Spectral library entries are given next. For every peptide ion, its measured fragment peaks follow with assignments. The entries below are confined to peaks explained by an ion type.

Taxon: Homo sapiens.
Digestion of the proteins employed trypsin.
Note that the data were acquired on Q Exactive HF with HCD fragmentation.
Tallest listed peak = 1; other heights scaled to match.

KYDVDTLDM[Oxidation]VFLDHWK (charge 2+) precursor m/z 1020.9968
110.072 0.72 "imm H"
120.081 0.78 "imm F"
129.103 1.00 "y1-H2O"
130.087 0.22 "y1-NH3"
136.076 0.71 "imm Y"
147.114 0.33 "y1"
333.194 0.30 "y2"
389.188 0.21 "b3-H2O"
407.198 0.22 "b3"
470.255 0.45 "y3"
621.288 0.28 "b5"
698.358 0.19 "y5"
720.331 0.20 "b12-NH3^2"
768.360 0.19 "y12^2"
845.436 0.24 "y6"
950.444 0.35 "b8"
988.990 0.96 "parent-CH4SO^2"
1011.984 0.21 "parent-H2O^2"
1142.563 0.20 "y9-CH4SO"
1206.565 0.20 "y9"
1420.686 0.23 "y11"
1535.718 0.26 "y12"
1571.735 0.25 "b13"
Confidence: 99%